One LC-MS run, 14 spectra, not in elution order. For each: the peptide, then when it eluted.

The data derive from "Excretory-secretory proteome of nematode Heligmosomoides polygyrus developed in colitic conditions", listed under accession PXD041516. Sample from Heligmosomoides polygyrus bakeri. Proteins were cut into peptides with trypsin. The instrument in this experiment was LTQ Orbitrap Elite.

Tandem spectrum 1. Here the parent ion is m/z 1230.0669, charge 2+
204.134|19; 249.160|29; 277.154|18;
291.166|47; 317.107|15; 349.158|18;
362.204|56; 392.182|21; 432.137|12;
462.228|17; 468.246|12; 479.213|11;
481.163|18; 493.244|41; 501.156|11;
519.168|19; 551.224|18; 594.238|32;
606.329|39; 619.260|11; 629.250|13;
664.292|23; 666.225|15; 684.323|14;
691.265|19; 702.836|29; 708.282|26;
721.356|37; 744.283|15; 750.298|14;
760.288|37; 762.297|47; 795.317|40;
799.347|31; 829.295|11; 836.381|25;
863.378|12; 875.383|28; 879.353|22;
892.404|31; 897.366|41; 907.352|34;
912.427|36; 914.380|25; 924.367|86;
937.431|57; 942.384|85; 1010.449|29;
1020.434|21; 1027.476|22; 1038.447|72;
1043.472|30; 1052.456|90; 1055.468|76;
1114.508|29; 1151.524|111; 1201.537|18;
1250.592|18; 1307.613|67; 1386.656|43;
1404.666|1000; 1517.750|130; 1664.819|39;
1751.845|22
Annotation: 204.13 = y2 +GK | 291.17 = y3 +S | 362.20 = y4 +A | 493.24 = y5 +M | 606.33 = y6 +L | 721.36 = y7 +D | 836.38 = y8 +D | 937.43 = y9 +T | 1052.46 = y10 +D | 1151.52 = y11 +V | 1250.59 = y12 +V | 1307.61 = y13 +G | 1404.67 = y14 +P | 702.84 = y14 2+ | 1517.75 = y15 +L | 1664.82 = y16 +F | 1751.85 = y17 +S | 277.15 = b2 +LY | 392.18 = b3 +D | 479.21 = b4 +S | 594.24 = b5 +D | 708.28 = b6 +N | 795.32 = b7 +S | 942.38 = b8 +F | 1055.47 = b9 +L | 1386.66 = y14-H2O | 924.37 = b8-H2O | 1038.45 = b9-NH3 | 249.16 = a2 | 1027.48 = a9 | 317.11 = int SDN | 432.14 = int DSDN | 468.25 = int PGVVD
Peptide: LYDSDNSFLPGVVDTDDLMASGK - secure, 99%
Elution time: 132.2 minutes

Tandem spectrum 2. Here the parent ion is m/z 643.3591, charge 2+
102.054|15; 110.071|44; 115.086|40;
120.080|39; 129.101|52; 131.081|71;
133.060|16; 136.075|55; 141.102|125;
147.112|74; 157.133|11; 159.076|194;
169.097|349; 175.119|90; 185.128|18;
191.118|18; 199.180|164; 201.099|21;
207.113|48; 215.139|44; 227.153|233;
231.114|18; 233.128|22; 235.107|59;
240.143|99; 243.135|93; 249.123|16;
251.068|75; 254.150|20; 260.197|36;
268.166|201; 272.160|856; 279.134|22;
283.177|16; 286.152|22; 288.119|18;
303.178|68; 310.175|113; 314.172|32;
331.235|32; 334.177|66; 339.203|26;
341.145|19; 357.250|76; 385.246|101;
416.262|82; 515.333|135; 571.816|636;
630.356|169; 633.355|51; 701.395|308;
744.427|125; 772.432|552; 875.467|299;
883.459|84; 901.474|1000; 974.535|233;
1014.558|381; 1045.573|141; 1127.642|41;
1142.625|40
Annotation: 175.12 = y1 +R | 303.18 = y2 +Q | 416.26 = y3 +I | 515.33 = y4 +V | 630.36 = y5 +D | 701.40 = y6 +A | 772.43 = y7 +A | 901.47 = y8 +E | 1014.56 = y9 +I | 1127.64 = y10 +L | 159.08 = b2 +SA | 272.16 = b3 +L | 385.25 = b4 +I | 286.15 = y2-NH3 | 883.46 = y8-H2O | 254.15 = b3-H2O | 131.08 = a2 | 357.25 = a4 | 157.13 = int AL-CO | 185.13 = int AL | 215.14 = int IE-CO | 243.14 = int IE | 314.17 = int IEA | 102.05 = imm. E
Peptide: SALIEAADVIQR - secure, 99%
Elution time: 94.3 minutes

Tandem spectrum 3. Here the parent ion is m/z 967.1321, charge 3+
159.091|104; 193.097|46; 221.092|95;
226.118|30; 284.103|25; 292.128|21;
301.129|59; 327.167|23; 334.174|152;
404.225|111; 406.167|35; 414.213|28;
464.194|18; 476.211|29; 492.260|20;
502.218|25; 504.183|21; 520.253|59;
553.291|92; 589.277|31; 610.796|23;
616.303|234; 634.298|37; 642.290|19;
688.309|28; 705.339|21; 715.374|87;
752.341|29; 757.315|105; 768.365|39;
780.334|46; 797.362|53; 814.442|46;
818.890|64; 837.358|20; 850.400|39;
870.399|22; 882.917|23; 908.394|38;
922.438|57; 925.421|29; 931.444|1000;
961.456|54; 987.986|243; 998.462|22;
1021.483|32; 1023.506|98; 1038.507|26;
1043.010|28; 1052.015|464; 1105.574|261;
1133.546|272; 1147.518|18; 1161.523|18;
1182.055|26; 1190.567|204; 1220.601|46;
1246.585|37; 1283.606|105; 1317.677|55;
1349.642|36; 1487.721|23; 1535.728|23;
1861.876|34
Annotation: 404.23 = y4 | 616.30 = y6 +PD | 715.37 = y7 +V | 814.44 = y8 +V | 1105.57 = y11 +PGH | 553.29 = y11 2+ | 1220.60 = y12 +D | 1349.64 = y13 +E | 1535.73 = y14 +W | 768.37 = y14 2+ | 818.89 = y15 2+ +T | 882.92 = y16 2+ +Q | 1861.88 = y17 +P | 931.44 = y17 2+ | 987.99 = y18 2+ +L | 1023.51 = y19 2+ +A | 1052.02 = y20 2+ +G | 1133.55 = y21 2+ +Y | 1190.57 = y22 2+ +N | 1283.61 = y23 2+ +W | 221.09 = b2 +GY | 334.17 = b3 +I | 520.25 = b4 +W | 634.30 = b5 +N | 797.36 = b6 +Y | 925.42 = b8 +GA | 1038.51 = b9 +L | 922.44 = y17-H2O 2+ | 1043.01 = y20-H2O 2+ | 780.33 = b6-NH3 | 837.36 = b7-NH3 | 908.39 = b8-NH3 | 1021.48 = b9-NH3 | 1246.59 = b11-NH3 | 1182.06 = b21-H2O 2+ | 193.10 = a2 | 492.26 = a4 | 961.46 = precursor-NH3 3+ | 226.12 = int PQ | 292.13 = int YGA | 301.13 = int WN | 327.17 = int PQT | 414.21 = int IWN | 464.19 = int WNY | 642.29 = int PQTWE | 757.32 = int PQTWED | 159.09 = imm. W
Peptide: GYIWNYGALPQTWEDPGHVVPDTGAR - secure, 99%
Elution time: 130.3 minutes

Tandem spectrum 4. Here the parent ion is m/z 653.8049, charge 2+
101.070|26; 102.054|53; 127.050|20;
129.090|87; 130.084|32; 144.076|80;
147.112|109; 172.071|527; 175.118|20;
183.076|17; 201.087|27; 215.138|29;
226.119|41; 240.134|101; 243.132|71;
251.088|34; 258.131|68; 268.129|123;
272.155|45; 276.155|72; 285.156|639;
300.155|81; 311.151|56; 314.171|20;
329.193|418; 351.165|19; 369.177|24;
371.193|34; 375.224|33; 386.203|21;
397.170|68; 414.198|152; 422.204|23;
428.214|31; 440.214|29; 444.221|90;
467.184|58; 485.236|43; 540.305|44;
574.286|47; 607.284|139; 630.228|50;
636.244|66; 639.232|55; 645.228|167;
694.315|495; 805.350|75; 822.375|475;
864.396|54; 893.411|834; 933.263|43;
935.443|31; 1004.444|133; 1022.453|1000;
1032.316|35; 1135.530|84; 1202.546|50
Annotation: 175.12 = y1 +R | 329.19 = y3 +GP | 444.22 = y4 +D | 607.28 = y5 +Y | 694.32 = y6 +S | 822.38 = y7 +Q | 893.41 = y8 +A | 1022.45 = y9 +E | 1135.53 = y10 +L | 172.07 = b2 +NG | 285.16 = b3 +L | 414.20 = b4 +E | 485.24 = b5 +A | 805.35 = y7-NH3 | 1004.44 = y9-H2O | 268.13 = b3-NH3 | 397.17 = b4-NH3 | 144.08 = a2 | 386.20 = a4 | 183.08 = int EA-H2O | 201.09 = int EA | 215.14 = int LE-CO | 243.13 = int LE | 300.16 = int GLE | 314.17 = int LEA | 371.19 = int GLEA | 101.07 = imm. Q | 102.05 = imm. E
Peptide: NGLEAQSYDGPR - secure, 99%
Elution time: 52.5 minutes

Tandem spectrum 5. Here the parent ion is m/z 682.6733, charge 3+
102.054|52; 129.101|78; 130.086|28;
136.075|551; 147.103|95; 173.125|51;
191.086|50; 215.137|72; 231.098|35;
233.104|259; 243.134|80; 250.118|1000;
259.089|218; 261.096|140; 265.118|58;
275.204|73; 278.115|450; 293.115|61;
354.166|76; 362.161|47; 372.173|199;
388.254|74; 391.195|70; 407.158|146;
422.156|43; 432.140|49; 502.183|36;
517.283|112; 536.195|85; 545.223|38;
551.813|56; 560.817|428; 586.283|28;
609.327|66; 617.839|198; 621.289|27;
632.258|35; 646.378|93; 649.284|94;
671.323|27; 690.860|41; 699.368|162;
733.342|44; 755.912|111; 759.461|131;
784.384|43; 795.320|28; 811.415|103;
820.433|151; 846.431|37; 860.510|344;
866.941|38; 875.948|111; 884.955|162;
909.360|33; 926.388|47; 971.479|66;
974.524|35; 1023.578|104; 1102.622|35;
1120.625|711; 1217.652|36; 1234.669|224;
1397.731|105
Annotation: 646.38 = y5 | 759.46 = y6 +L | 860.51 = y7 +T | 1023.58 = y8 +Y | 1120.63 = y9 +P | 560.82 = y9 2+ | 1234.67 = y10 +N | 617.84 = y10 2+ | 1397.73 = y11 +Y | 699.37 = y11 2+ | 755.91 = y12 2+ +L | 820.43 = y13 2+ +E | 884.96 = y14 2+ +E | 278.12 = b2 +NY | 407.16 = b3 +E | 536.20 = b4 +E | 649.28 = b5 +L | 926.39 = b7 +YN | 129.10 = y1-H2O | 130.09 = y1-NH3 | 1102.62 = y9-H2O | 551.81 = y9-H2O 2+ | 1217.65 = y10-NH3 | 609.33 = y10-NH3 2+ | 690.86 = y11-NH3 2+ | 875.95 = y14-H2O 2+ | 632.26 = b5-NH3 | 795.32 = b6-NH3 | 909.36 = b7-NH3 | 250.12 = a2 | 621.29 = a5 | 215.14 = int TL | 243.13 = int EL | 265.12 = int YT | 293.12 = int YE | 391.20 = int LYN | 422.16 = int YEE | 733.34 = int PYTLEE | 102.05 = imm. E | 136.08 = imm. Y
Peptide: NYEELYNPYTLEELKK - secure, 99%
Elution time: 104.2 minutes

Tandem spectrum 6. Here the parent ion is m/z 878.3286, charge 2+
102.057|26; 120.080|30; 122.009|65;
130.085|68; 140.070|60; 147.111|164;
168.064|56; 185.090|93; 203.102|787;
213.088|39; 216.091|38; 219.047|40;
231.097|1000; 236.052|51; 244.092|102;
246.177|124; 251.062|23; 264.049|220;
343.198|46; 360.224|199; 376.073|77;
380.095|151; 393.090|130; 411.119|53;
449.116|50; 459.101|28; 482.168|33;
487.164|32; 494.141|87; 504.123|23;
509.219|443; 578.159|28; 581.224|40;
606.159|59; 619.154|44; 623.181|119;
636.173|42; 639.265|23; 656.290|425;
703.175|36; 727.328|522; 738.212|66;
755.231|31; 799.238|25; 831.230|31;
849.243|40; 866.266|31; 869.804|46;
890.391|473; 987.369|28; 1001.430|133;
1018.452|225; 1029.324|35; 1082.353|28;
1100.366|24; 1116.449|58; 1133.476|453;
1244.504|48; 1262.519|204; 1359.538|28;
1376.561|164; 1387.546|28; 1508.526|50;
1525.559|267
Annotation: 147.11 = y1 +K | 360.22 = y3 +NV | 509.22 = y4 +C[+45.9877] | 656.29 = y5 +F | 727.33 = y6 +A | 890.39 = y7 +Y | 1018.45 = y8 +Q | 1133.48 = y9 +D | 1262.52 = y10 +E | 1376.56 = y11 +N | 1525.56 = y12 +C[+45.9877] | 231.10 = b2 +TE | 380.10 = b3 +C[+45.9877] | 494.14 = b4 +N | 623.18 = b5 +E | 738.21 = b6 +D | 866.27 = b7 +Q | 1029.32 = b8 +Y | 1100.37 = b9 +A | 130.09 = y1-NH3 | 343.20 = y3-NH3 | 639.27 = y5-NH3 | 1001.43 = y8-NH3 | 1116.45 = y9-NH3 | 1244.50 = y10-H2O | 1359.54 = y11-NH3 | 1508.53 = y12-NH3 | 213.09 = b2-H2O | 606.16 = b5-NH3 | 849.24 = b7-NH3 | 1082.35 = b9-H2O | 203.10 = a2 | 236.05 = int C[+45.9877]N-CO | 244.09 = int NE | 264.05 = int C[+45.9877]N | 393.09 = int EC[+45.9877]N | 411.12 = int FC[+45.9877]N | 120.08 = imm. F
Peptide: TEC[+45.9877]NEDQYAFC[+45.9877]NVK - secure, 99%
Elution time: 103.4 minutes

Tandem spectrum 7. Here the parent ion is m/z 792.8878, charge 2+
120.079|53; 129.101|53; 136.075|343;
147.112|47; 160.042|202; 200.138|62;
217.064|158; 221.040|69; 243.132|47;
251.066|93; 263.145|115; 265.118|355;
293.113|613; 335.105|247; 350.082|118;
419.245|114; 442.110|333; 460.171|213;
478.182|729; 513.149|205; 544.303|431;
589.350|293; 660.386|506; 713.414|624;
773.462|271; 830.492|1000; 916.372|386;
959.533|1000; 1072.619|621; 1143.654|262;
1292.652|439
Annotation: 419.25 = y3 +MIR | 589.35 = y5 +GL | 660.39 = y6 +A | 830.49 = y8 +GI | 959.53 = y9 +E | 1072.62 = y10 +L | 1143.65 = y11 +A | 1292.65 = y12 +C[+45.9877] | 293.11 = b2 +YE | 442.11 = b3 +C[+45.9877] | 513.15 = b4 +A | 265.12 = a2 | 221.04 = int C[+45.9877]A | 243.13 = int LE | 350.08 = int EC[+45.9877]A | 136.08 = imm. Y
Peptide: YEC[+45.9877]ALEGIAGLMIR - probable, 90%
Elution time: 164.4 minutes

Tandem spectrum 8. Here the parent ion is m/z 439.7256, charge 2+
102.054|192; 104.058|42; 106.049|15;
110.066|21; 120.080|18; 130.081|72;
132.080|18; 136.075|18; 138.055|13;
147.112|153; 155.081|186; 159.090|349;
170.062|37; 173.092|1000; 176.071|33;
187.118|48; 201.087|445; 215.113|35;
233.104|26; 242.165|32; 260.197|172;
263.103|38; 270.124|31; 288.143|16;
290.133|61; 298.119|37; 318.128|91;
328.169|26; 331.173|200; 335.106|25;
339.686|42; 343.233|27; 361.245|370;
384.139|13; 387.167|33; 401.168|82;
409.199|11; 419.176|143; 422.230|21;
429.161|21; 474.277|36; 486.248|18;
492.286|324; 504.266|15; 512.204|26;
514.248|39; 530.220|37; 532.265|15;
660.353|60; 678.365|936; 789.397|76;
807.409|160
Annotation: 147.11 = y1 +K | 260.20 = y2 +L | 361.25 = y3 +T | 492.29 = y4 +M | 678.37 = y5 +W | 339.69 = y5 2+ | 807.41 = y6 +E | 201.09 = b2 +AE | 387.17 = b3 +W | 343.23 = y3-H2O | 474.28 = y4-H2O | 660.35 = y5-H2O | 331.17 = y5-NH3 2+ | 789.40 = y6-H2O | 173.09 = a2 | 290.13 = int WM-CO | 318.13 = int WM | 401.17 = int WMT-H2O | 419.18 = int WMT | 102.05 = imm. E | 159.09 = imm. W
Peptide: AEWMTLK - secure, 99%
Elution time: 86.6 minutes

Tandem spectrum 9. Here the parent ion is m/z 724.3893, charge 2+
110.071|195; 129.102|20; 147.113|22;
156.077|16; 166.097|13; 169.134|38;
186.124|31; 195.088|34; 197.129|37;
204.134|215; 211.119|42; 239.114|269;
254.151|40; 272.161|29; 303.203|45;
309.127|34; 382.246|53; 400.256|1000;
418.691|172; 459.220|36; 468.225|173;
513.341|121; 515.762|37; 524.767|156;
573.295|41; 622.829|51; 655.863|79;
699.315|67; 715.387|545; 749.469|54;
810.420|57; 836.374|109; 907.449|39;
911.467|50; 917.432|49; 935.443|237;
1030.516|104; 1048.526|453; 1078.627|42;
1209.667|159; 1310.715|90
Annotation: 147.11 = y1 +K | 204.13 = y2 +G | 303.20 = y3 +V | 400.26 = y4 +P | 513.34 = y5 +I | 749.47 = y7 +HV | 1078.63 = y10 +ESL | 1209.67 = y11 +M | 1310.72 = y12 +T | 655.86 = y12 2+ | 239.11 = b2 +HT | 699.32 = b6 | 836.37 = b7 +H | 418.69 = b7 2+ | 935.44 = b8 +V | 468.23 = b8 2+ | 1048.53 = b9 +I | 524.77 = b9 2+ | 573.30 = b10 2+ +P | 622.83 = b11 2+ +V | 129.10 = y1-H2O | 186.12 = y2-H2O | 382.25 = y4-H2O | 917.43 = b8-H2O | 459.22 = b8-H2O 2+ | 1030.52 = b9-H2O | 515.76 = b9-H2O 2+ | 211.12 = a2 | 907.45 = a8 | 715.39 = precursor-H2O 2+ | 169.13 = int PV-CO | 197.13 = int PV | 254.15 = int PVG | 110.07 = imm. H
Peptide: HTMESLHVIPVGK - secure, 99%
Elution time: 77.2 minutes

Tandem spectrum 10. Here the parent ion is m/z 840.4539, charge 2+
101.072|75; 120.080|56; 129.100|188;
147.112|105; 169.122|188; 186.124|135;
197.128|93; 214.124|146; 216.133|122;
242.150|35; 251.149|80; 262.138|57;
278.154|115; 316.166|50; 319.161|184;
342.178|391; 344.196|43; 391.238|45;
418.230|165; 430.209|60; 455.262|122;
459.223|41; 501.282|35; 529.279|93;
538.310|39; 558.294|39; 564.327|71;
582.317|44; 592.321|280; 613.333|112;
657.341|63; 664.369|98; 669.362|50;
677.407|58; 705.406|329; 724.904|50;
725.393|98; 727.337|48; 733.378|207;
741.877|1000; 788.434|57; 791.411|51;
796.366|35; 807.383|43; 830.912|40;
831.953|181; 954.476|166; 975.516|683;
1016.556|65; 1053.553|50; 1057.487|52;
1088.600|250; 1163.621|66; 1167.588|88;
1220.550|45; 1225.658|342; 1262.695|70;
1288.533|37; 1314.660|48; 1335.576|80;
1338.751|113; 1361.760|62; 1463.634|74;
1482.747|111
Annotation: 147.11 = y1 +K | 262.14 = y2 +D | 319.16 = y3 +G | 418.23 = y4 +V | 664.37 = y6 +FV | 975.52 = y9 +PVD | 1088.60 = y10 +L | 1225.66 = y11 +H | 613.33 = y11 2+ | 1338.75 = y12 +I | 342.18 = b3 +NVQ | 455.26 = b4 +I | 592.32 = b5 +H | 705.41 = b6 +L | 1016.56 = b9 +PVD | 1163.62 = b10 +F | 582.32 = b10 2+ | 1262.70 = b11 +V | 1361.76 = b12 +V | 724.90 = y13-H2O 2+ | 725.39 = y13-NH3 2+ | 186.12 = a2 | 564.33 = a5 | 677.41 = a6 | 831.95 = precursor-NH3 2+ | 197.13 = int PV | 242.15 = int QI | 251.15 = int IH | 459.22 = int PVDF | 558.29 = int PVDFV | 101.07 = imm. Q | 120.08 = imm. F
Peptide: NVQIHLPVDFVVGDK - probable, 90%
Elution time: 119.8 minutes

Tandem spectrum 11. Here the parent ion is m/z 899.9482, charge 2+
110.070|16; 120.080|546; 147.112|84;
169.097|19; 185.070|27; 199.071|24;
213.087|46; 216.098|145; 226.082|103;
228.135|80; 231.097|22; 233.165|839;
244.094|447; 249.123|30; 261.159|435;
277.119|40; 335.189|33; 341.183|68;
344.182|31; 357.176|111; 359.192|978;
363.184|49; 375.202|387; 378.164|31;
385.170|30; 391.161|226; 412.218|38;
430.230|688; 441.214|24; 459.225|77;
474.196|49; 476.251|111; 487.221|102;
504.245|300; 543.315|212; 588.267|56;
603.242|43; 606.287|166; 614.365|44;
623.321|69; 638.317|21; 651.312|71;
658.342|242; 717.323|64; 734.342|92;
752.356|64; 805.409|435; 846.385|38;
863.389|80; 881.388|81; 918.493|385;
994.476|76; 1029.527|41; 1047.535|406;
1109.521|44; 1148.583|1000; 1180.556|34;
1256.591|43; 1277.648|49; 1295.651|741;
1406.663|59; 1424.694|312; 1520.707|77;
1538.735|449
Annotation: 147.11 = y1 +K | 359.19 = y3 +PD | 430.23 = y4 +A | 543.32 = y5 +I | 658.34 = y6 +D | 805.41 = y7 +F | 918.49 = y8 +L | 1047.54 = y9 +E | 1148.58 = y10 +T | 1295.65 = y11 +F | 1424.69 = y12 +E | 1538.74 = y13 +N | 261.16 = b2 +FL | 375.20 = b3 +N | 504.25 = b4 +E | 651.31 = b5 +F | 752.36 = b6 +T | 1256.59 = b10 | 341.18 = y3-H2O | 412.22 = y4-H2O | 1029.53 = y9-H2O | 1277.65 = y11-H2O | 487.22 = b4-NH3 | 863.39 = b7-H2O | 233.17 = a2 | 476.25 = a4 | 623.32 = a5 | 169.10 = int AP | 213.09 = int PD | 216.10 = int NE-CO | 226.08 = int NE-H2O | 228.14 = int LN | 231.10 = int TE | 244.09 = int NE | 249.12 = int FT | 277.12 = int EF | 344.18 = int TEL | 357.18 = int LNE | 378.16 = int EFT | 391.16 = int NEF | 120.08 = imm. F
Peptide: FLNEFTELFDIAPDK - secure, 99%
Elution time: 162.0 minutes

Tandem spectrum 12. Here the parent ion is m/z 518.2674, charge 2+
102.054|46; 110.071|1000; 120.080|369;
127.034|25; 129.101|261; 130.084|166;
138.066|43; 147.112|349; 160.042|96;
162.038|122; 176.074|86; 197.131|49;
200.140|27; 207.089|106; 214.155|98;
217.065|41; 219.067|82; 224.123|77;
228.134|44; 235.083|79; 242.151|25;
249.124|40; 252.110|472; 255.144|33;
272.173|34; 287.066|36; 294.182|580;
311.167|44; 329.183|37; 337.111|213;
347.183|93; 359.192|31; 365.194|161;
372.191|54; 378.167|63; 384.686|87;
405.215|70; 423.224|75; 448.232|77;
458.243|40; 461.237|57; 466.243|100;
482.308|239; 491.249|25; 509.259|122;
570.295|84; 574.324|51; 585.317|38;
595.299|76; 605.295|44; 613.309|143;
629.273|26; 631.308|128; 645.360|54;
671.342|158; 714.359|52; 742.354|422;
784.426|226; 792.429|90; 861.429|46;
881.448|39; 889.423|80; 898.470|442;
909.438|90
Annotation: 147.11 = y1 +K | 294.18 = y2 +F | 423.22 = y3 +E | 570.30 = y4 +F | 671.34 = y5 +T | 784.43 = y6 +I | 898.47 = y7 +N | 252.11 = b2 +HN | 365.19 = b3 +I | 466.24 = b4 +T | 613.31 = b5 +F | 742.35 = b6 +E | 889.42 = b7 +F | 129.10 = y1-H2O | 405.22 = y3-H2O | 881.45 = y7-NH3 | 235.08 = b2-NH3 | 347.18 = b3-H2O | 448.23 = b4-H2O | 595.30 = b5-H2O | 585.32 = a5 | 714.36 = a6 | 861.43 = a7 | 509.26 = precursor-H2O 2+ | 200.14 = int NI-CO | 228.13 = int NI | 249.12 = int TF | 329.18 = int NIT | 378.17 = int TFE | 491.25 = int ITFE | 102.05 = imm. E | 110.07 = imm. H | 120.08 = imm. F
Peptide: HNITFEFK - secure, 99%
Elution time: 84.0 minutes

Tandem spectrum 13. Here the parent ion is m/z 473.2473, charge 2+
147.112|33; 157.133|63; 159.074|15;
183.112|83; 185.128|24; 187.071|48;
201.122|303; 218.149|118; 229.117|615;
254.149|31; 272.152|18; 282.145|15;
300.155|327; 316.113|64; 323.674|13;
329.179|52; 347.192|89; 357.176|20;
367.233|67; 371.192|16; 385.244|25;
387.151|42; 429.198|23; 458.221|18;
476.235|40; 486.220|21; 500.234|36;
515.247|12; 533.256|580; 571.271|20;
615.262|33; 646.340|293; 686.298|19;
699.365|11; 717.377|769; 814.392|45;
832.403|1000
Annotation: 147.11 = y1 +K | 218.15 = y2 +A | 347.19 = y3 +E | 476.24 = y4 +E | 533.26 = y5 +G | 646.34 = y6 +L | 323.67 = y6 2+ | 717.38 = y7 +A | 832.40 = y8 +D | 229.12 = b2 +ID | 300.16 = b3 +A | 329.18 = y3-H2O | 458.22 = y4-H2O | 515.25 = y5-H2O | 699.37 = y7-H2O | 814.39 = y8-H2O | 282.15 = b3-H2O | 201.12 = a2 | 157.13 = int AL-CO | 159.07 = int DA-CO | 185.13 = int AL | 187.07 = int DA | 316.11 = int GEE | 357.18 = int DALG | 371.19 = int ALGE | 387.15 = int GEEA | 429.20 = int LGEE
Peptide: IDALGEEAK - secure, 99%
Elution time: 44.6 minutes

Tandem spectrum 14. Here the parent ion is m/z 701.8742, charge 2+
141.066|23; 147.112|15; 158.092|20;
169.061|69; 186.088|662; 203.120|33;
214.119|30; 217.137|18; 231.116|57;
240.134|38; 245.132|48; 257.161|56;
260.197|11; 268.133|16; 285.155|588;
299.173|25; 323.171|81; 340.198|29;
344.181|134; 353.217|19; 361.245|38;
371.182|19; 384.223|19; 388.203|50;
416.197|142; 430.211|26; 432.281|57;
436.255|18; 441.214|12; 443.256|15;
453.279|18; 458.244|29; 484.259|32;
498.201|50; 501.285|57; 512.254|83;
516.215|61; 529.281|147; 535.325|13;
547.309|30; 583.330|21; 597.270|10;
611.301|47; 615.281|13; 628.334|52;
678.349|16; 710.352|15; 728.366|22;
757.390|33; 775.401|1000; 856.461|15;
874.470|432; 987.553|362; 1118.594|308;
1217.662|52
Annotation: 147.11 = y1 +K | 260.20 = y2 +I | 361.25 = y3 +T | 432.28 = y4 +A | 547.31 = y5 +D | 678.35 = y6 +M | 775.40 = y7 +P | 388.20 = y7 2+ | 874.47 = y8 +V | 987.55 = y9 +L | 1118.59 = y10 +M | 1217.66 = y11 +V | 186.09 = b2 +AN | 285.16 = b3 +V | 416.20 = b4 +M | 529.28 = b5 +L | 757.39 = y7-H2O | 856.46 = y8-H2O | 169.06 = b2-NH3 | 512.25 = b5-NH3 | 158.09 = a2 | 257.16 = a3 | 501.29 = a5 | 203.12 = int VM-CO | 214.12 = int NV | 217.14 = int ML-CO | 231.12 = int VM | 245.13 = int ML | 458.24 = int NVML | 516.22 = int PMDAT
Peptide: ANVMLVPMDATIK - secure, 99%
Elution time: 107.0 minutes